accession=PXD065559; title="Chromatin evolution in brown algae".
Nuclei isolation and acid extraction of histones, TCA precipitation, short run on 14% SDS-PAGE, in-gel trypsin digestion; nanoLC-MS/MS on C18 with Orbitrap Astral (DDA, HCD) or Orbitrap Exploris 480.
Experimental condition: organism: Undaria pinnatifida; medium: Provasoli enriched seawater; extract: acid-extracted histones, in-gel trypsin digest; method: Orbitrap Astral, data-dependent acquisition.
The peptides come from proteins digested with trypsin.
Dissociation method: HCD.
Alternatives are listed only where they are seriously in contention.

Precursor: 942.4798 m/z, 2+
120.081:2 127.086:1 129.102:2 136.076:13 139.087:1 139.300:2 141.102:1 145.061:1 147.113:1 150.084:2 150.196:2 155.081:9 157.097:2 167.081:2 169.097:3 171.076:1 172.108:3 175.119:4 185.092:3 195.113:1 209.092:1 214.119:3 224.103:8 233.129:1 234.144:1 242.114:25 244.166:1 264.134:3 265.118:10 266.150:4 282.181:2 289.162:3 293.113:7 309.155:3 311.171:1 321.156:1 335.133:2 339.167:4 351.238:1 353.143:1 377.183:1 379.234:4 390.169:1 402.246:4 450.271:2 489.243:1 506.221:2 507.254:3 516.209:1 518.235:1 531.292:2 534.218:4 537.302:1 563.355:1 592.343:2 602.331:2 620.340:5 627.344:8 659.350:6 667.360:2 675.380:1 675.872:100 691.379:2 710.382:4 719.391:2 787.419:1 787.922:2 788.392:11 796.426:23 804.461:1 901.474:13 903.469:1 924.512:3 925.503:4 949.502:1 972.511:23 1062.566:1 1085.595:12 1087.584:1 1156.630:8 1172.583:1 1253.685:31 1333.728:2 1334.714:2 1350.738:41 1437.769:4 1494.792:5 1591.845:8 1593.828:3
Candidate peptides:
1. YEPGSPPALALEQQ(+0.98)INR (prob. 0.90)
2. YEPGSPPALALEQ(+0.98)QINR (prob. 0.10)
The doubt is over which residue is modified.
Modifications: deamidation on Q14
Explained intensity: 86%
Backbone bonds with an ion: 15 of 16
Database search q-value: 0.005
Order not shown by the fragments: Y1-E2
Ion assignments for the first candidate: 127.086 int(PG-CO), 136.076 Y immonium, 141.102 int(PA-CO), 145.061 int(GS), 155.081 int(PG), 157.097 int(SP-CO), 167.081 int(SP-H2O), 169.097 int(PA), 175.119 y1, 185.092 int(SP), 195.113 int(PP), 224.103 int(PGS-H2O), 242.114 int(PGS), 265.118 a2, 266.150 int(PPA), 282.181 int(PAL), 289.162 y2, 293.113 b2, 339.167 int(PGSP), 379.234 int(PPAL), 390.169 b3, 402.246 y3, 450.271 int(PPALA), 506.221 a5, 507.254 int(PGSPPA), 516.209 b5-H2O, 531.292 y4, 534.218 b5, 563.355 int(PPALAL), 627.344 y11++, 659.350 y5, 667.360 y12-NH3++, 675.872 y12++, 710.382 y13-H2O++, 719.391 y13++, 787.419 y15-H2O++, 787.922 y15-H2O++ isotope, 788.392 y6, 796.426 y15++, 901.474 y7, 972.511 y8, 1085.595 y9, 1156.630 y10, 1253.685 y11, 1350.738 y12, 1437.769 y13, 1494.792 y14, 1591.845 y15